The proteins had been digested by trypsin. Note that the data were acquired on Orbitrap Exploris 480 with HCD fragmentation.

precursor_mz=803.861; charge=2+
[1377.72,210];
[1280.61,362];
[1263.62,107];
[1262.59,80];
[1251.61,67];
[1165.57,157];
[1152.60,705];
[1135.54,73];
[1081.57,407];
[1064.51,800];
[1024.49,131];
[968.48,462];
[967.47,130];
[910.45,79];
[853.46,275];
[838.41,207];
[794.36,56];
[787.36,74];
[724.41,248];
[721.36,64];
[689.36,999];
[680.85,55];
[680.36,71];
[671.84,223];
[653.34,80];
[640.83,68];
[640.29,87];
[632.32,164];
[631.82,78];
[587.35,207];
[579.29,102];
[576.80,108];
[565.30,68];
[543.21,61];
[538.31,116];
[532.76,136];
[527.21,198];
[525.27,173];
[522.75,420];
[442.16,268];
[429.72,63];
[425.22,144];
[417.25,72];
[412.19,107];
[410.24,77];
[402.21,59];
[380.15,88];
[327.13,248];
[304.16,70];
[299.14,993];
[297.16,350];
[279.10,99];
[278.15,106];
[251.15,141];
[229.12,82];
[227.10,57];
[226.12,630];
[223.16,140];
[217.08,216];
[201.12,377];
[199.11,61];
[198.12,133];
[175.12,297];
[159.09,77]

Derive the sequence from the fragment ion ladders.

Precursor (2+) at m/z 803.861: neutral mass 1605.707 Da.

y ions: C-terminus first, starting mass water plus a proton (19.018):
y2 278.15: +259.13 = tentatively K + M, order unknown
y3 425.22: +147.07 = F
y4 538.31: +113.09 = L/I
y5 653.34: +115.03 = D
y7 838.41: +185.07 = tentatively A + N, or G + Q, order unknown
y8 967.47: +129.06 = E
y9 1064.51: +97.04 = P
y10 1165.57: +101.06 = T
From the final y ion to the full peptide (MH+): 441.14 = an unassigned stretch

b series read N-terminus first; origin at a proton (1.007):
b2 327.13: +326.12 = a mass that would fit Y + Y
b3 442.16: +115.03 = D
b4 543.21: +101.05 = T

Putting the steps together: <326.12>DTPE<185.07>DLF<259.13>. This is not a full sequence. Mass does not tell L from I, so L stands for either.

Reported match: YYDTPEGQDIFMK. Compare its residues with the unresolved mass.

Gap 326.12 -> YY (326.127)
Gap 185.07 -> GQ (185.080)
Gap 259.13 -> MK (259.135)
Peptide mass: 1605.702 Da (calculated).

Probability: 99%
Peak labels:
278.15,y(2)
299.14,a(2)
327.13,b(2)
380.15,int(YDT)
412.19,int(PEGQ)
425.22,y(3)
442.16,b(3)
527.21,int(PEGQD)
532.76,y(9)²⁺
538.31,y(4)
543.21,b(4)
640.29,int(PEGQDI)
653.34,y(5)
838.41,y(7)
967.47,y(8)
1064.51,y(9)
1165.57,y(10)
Apparently also in the isolation window: DLPQALDEHGLIER, charge 2, m/z 803.42; its peaks: y(1) 175.12, b(2) 229.12, y(2) 304.16, y(3) 417.25, b(5) 525.27, y(5) 587.35, y(6) 724.41, y(7) 853.46, y(8) 968.48, y(9) 1081.57, y(12) 1377.72